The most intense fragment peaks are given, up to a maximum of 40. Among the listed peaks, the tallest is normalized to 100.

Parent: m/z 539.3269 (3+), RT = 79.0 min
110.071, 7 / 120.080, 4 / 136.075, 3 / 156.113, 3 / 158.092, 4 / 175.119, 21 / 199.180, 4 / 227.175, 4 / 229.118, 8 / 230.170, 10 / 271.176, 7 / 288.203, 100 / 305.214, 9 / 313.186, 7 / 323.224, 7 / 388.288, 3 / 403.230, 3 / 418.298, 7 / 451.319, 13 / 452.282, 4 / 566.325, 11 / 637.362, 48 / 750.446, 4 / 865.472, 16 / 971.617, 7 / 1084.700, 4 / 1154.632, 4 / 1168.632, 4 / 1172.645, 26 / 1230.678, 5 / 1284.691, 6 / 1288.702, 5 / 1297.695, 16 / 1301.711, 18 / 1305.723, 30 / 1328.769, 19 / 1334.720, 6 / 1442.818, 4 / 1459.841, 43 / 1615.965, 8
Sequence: (tmtpro)-K(tmtpro)SFLEDIR (0.80) / (tmtpro)-IFSK(tmtpro)EDLR (0.15)
Identified fragments for the first candidate: 120.08 [Imm-F] | 158.09 [y1-NH3] | 175.12 [y1] | 271.18 [y2-NH3] | 288.20 [y2] | 305.21 [tag ion] | 403.23 [y3] | 971.62 [b3] | 1084.70 [b4] | 1328.77 [b6] | 1615.97 [p]

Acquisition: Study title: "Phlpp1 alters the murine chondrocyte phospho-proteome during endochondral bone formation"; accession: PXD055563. The specimen is from Mus musculus. The sample: material: chondrocytes; extract: total protein (unenriched); fraction: 12. Peptides were produced with trypsin as the protease. Tandem mass spectra were obtained on Orbitrap Fusion Lumos.